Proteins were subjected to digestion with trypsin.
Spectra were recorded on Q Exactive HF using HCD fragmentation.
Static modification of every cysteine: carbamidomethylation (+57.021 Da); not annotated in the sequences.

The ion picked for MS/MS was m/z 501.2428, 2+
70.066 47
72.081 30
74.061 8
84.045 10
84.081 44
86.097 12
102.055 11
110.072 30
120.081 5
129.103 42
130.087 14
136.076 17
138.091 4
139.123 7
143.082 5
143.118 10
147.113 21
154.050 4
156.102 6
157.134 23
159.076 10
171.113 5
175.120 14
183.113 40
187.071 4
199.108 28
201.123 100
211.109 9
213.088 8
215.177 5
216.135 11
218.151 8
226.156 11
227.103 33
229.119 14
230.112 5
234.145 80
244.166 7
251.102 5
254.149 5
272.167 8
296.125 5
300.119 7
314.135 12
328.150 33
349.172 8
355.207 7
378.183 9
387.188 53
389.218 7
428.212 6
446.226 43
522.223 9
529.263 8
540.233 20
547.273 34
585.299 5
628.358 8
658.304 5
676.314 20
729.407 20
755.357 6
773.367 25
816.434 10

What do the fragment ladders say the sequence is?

The precursor appears at m/z 501.2428 with charge 2+; its neutral mass is 1000.471 Da.

y ions, from the C-terminus, starting at water plus a proton (19.018):
y1 147.113: +128.095 = K
y2 234.145: +87.032 = S
y3 349.172: +115.027 = D
y4 446.226: +97.054 = P
y5 547.273: +101.047 = T
y6 676.314: +129.041 = E
y7 773.367: +97.053 = P
Subtracting the last y ion from MH+: 228.11 = possibly D + L/I, or E + V, or M + P (order not shown)

Sequence with mass gaps: [228.11 Da]PETPDSK.

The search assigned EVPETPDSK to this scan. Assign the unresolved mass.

EV accounts for the 228.11 gap (calc. 228.111).
Calculated mass 1000.471 Da; observed 1000.471 Da.

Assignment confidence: very high, 99%
Fragment assignments: 147.113 y1, 234.145 y2, 349.172 y3, 446.226 y4, 547.273 y5, 676.314 y6, 773.367 y7, 387.188 y7^2, 229.119 b2, 129.103 y1-H2O, 130.087 y1-NH3, 216.135 y2-H2O, 428.212 y4-H2O, 529.263 y5-H2O, 658.304 y6-H2O, 755.357 y7-H2O, 378.183 y7-H2O^2, 211.109 b2-H2O, 102.055 a1, 201.123 a2, 171.113 int(TP-CO), 199.108 int(TP), 213.088 int(PD), 227.103 int(PE), 296.125 int(TPD-H2O), 300.119 int(PDS), 314.135 int(TPD), 328.150 int(PET), 540.233 int(PETPD), 70.066 imm(P), 72.081 imm(V), 74.061 imm(T), 84.045 imm(E-H2O), 84.081 imm(K-NH3)